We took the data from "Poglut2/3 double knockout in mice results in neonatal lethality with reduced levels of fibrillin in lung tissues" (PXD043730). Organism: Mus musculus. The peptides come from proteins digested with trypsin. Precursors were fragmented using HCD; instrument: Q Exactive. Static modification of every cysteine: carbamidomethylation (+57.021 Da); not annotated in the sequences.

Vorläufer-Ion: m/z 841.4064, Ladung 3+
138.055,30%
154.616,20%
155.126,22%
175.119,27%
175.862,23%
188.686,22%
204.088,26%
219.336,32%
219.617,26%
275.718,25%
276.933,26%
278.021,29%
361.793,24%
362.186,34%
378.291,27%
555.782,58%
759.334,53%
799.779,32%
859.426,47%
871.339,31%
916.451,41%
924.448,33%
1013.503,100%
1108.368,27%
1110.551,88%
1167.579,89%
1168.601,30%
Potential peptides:
  GESGNKGEPGSVGAQGPPGPSGEEGKR | 0.90
Formula: C102H164N34O41
Calculated monoisotopic mass: 2521.1793 Da
Error: +7.2 ppm
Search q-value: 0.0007
Taxon: Mus musculus
What each peak is: 175.119 = y1 | 555.782 = y11++ | 759.334 = b8 | 859.426 = y8 | 916.451 = y9 | 1013.503 = y10 | 1110.551 = y11 | 1167.579 = y12